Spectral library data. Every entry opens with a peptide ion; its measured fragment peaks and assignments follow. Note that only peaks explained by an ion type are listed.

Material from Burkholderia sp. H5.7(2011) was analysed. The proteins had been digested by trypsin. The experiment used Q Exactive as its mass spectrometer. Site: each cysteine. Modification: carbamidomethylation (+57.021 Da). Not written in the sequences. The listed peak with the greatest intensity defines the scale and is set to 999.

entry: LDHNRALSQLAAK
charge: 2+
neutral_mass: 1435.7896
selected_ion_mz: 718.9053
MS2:
518.271/999 [b9²⁺]; 604.848/982 [y11²⁺]; 218.150/663 [y2]; 574.812/607 [b10²⁺];
129.103/561 [y1-H2O]; 610.330/486 [b11²⁺]; 509.266/486 [b9-H2O²⁺]; 147.113/465 [y1];
289.187/435 [y3]; 710.395/382 [p-NH3²⁺]; 1219.658/360 [b11]; 1035.531/273 [b9];
130.087/260 [y1-NH3]; 1148.623/225 [b10]; 709.897/208 [p-H2O²⁺]; 1290.696/207 [b12];
646.351/182 [b12²⁺ 13C]; 1120.619/175 [a10]; 820.446/171 [b7]; 645.846/165 [b12²⁺];
402.274/139 [y4]; 596.336/134 [y11-NH3²⁺]; 617.364/131 [y6]; 200.140/127 [y2-H2O];
1262.691/118 [a12]; 1191.662/102 [y11-NH3]; 601.824/95 [b11-NH3²⁺]; 889.467/85 [b8-H2O]
Posterior probability: 0.99